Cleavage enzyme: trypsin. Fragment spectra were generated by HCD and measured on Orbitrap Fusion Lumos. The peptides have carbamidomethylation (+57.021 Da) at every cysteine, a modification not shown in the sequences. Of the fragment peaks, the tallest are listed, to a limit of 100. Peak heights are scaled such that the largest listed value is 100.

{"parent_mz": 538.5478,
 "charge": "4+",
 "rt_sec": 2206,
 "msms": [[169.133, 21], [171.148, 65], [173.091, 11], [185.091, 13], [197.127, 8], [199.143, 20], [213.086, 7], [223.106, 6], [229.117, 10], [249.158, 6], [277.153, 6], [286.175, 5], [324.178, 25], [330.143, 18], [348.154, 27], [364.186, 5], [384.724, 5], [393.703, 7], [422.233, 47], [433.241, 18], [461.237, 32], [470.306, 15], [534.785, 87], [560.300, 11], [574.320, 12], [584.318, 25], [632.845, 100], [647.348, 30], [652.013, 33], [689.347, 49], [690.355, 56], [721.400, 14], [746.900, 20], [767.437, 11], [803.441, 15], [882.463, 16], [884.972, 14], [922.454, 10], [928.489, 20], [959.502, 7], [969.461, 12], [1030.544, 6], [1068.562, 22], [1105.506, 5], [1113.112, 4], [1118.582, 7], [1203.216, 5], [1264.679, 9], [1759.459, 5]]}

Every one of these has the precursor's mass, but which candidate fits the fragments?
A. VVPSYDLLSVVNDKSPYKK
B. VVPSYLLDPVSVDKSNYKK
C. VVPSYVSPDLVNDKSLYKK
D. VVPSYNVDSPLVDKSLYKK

Candidate B, VVPSYLLDPVSVDKSNYKK.

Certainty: 99%
Fragment annotation: {"y6": 767.437, "y7": 882.463, "y9": 1068.562, "y9++": 534.785, "y10++": 584.318, "y11": 1264.679, "y11++": 632.845, "y11+++": 422.233, "y12++": 690.355, "y13++": 746.900, "y14++": 803.441, "y15++": 884.972, "y16++": 928.489, "b2": 199.143, "a2": 171.148, "internal-VP-CO": 169.133, "internal-PS": 185.091, "internal-VP": 197.127, "internal-DP": 213.086, "internal-LD": 229.117, "internal-YL-CO": 249.158, "internal-YL": 277.153, "internal-VSV": 286.175, "internal-PSY-H2O": 330.143, "internal-PSY": 348.154, "internal-SYL": 364.186, "internal-PSYL": 461.237, "internal-PSYLL": 574.320, "internal-PSYLLD": 689.347}